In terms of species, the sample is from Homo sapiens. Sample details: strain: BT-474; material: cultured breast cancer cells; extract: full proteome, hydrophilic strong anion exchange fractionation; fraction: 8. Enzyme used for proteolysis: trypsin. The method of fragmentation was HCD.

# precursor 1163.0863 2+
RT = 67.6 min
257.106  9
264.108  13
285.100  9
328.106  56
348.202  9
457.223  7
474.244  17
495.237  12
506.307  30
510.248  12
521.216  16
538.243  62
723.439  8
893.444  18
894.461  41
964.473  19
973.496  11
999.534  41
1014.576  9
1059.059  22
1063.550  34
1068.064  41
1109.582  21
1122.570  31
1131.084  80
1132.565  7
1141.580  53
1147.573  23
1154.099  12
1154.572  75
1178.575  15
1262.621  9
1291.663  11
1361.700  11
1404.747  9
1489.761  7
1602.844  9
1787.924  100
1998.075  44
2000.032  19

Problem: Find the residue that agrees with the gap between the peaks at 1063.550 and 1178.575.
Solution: A gap of 115.025 fits aspartate (D), residue mass 115.027.

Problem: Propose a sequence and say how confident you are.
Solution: [+43.0058]-M[+15.9949]HPLPGTQLLDVAGGTGDIAFR 99%

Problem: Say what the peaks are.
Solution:
y18 1787.924
prec-64(2+) 1131.084
prec-17(2+) 1154.572
b4 538.243
b2 328.106
y20 1998.075
y18(2+) 894.461
y20(2+) 999.534
y21(2+) 1068.064
y11 1063.550
y4 506.307
y21-18(2+) 1059.059
y10 964.473
y9 893.444
b4-64 474.244
y12 1178.575
b2-64 264.108
a4 510.248
y13 1291.663
y14 1404.747
b11 1262.621
int HPL 348.202

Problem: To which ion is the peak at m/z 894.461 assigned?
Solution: m/z 894.461: y18(2+), the last 18 residues (PGTQLLDVAGGTGDIAFR), charge 2+.

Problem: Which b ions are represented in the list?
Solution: b2, b4 and b11.

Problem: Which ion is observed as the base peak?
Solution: m/z 1787.924, ion y18, the last 18 residues (PGTQLLDVAGGTGDIAFR), charge 1+.